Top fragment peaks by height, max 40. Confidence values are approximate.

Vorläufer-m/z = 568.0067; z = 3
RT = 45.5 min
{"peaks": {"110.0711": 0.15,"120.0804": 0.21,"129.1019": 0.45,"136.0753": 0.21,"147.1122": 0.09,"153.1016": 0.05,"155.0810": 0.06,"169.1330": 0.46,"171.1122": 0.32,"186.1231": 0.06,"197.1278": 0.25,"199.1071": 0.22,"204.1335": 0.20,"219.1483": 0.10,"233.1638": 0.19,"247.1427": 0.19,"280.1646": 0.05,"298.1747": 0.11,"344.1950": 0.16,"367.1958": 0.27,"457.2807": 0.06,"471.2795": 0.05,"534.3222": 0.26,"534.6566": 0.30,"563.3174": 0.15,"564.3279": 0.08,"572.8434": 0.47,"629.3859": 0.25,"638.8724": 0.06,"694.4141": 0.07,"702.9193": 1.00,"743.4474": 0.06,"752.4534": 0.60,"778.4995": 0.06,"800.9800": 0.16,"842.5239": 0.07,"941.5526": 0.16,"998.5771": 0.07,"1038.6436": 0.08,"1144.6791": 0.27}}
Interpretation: TPVFIPLRSKPVYGK
Match confidence: very strong, 99%
Not ruled out: none close
PTMs: none; Elemental formula: C82H132N20O19; Calculated mass: 1700.9978 Da; Precursor error: +0.3 ppm; Matched intensity: 87%; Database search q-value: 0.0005; Protein match: Kynurenine--oxoglutarate transaminase 3 (KYAT3, Q6YP21); Protein's organism: Homo sapiens; Observed mass: 1700.998 Da; Order not shown by the fragments: P6-K10, P11-V12
Peak annotations:
y1+ +K 147.1122
y2+ +G 204.1335
y3+ +Y 367.1958
y5+ +PV 563.3174
y10+ 1144.6791
y10++ 572.8434
y11++ +I 629.3859
y12++ +F 702.9193
y13++ +V 752.4534
y14++ +P 800.9800
y14+++ 534.3222
b2+ +TP 199.1071
b3+ +V 298.1747
y1-H2O+ 129.1019
y2-H2O+ 186.1231
y10-NH3++ 564.3279
y13-H2O++ 743.4474
b3-H2O+ 280.1646
a2+ 171.1122
internal-PV-CO 169.1330
internal-PV 197.1278
internal-VF-CO 219.1483
internal-VF 247.1427
internal-PVF 344.1950
internal-PVFI 457.2807
immonium F 120.0804
immonium Y 136.0753
y14+++ M+1 534.6566

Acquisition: Origin (species): Homo sapiens. HLA ligandomics of clear cell renal cell carcinoma tumors, paired non-tumor kidney tissue and benign tissues was used to find tumor-exclusive HLA-presented peptides. These were intersected with ccRCC-enriched pathway genes from transcriptomics to propose immunotherapy targets. The samples were not digested with a protease. Peptides were fragmented with HCD and the spectra were recorded on LTQ Orbitrap.